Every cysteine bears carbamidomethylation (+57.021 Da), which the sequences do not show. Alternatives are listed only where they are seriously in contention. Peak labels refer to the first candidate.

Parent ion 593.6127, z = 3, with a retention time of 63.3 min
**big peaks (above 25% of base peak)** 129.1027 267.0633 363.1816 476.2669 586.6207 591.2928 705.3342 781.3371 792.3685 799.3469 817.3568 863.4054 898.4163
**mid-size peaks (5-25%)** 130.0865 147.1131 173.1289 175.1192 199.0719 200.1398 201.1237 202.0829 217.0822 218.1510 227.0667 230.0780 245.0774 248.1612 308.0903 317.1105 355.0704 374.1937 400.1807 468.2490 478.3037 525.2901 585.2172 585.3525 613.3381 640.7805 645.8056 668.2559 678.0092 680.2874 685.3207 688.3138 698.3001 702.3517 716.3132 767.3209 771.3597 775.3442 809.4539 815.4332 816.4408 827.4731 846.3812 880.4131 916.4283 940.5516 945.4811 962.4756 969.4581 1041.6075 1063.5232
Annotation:
175.1192 → y1
363.1816 → y3
476.2669 → y4
591.2928 → y5
705.3342 → y6
792.3685 → y7
863.4054 → y8
962.4756 → y9
1063.5232 → y10
245.0774 → b2
716.3132 → b6
817.3568 → b7
916.4283 → b8
688.3138 → y6-NH3
775.3442 → y7-NH3
846.3812 → y8-NH3
227.0667 → b2-H2O
585.2172 → b5-H2O
698.3001 → b6-H2O
799.3469 → b7-H2O
400.1807 → b7-H2O(2+)
898.4163 → b8-H2O
969.4581 → b9-H2O
217.0822 → a2
173.1289 → int TV-CO
201.1237 → int TV
202.0829 → int SN
230.0780 → int ND
317.1105 → int SND
Assignment: EDDDKLTVASNDLGMR, very strong, 99%
Mods: none
Calculated mass: 1777.8152 Da
Intensity explained: 59%
Bond coverage: 10 of 15
Neutral mass: 1777.816 Da
Peptide ends: one end was not made by the enzyme

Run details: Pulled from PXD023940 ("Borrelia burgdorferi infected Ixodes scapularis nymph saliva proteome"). Conditions of this sample: organism: Ixodes scapularis; material: saliva. Enzyme: trypsin. Acquired on Q Exactive.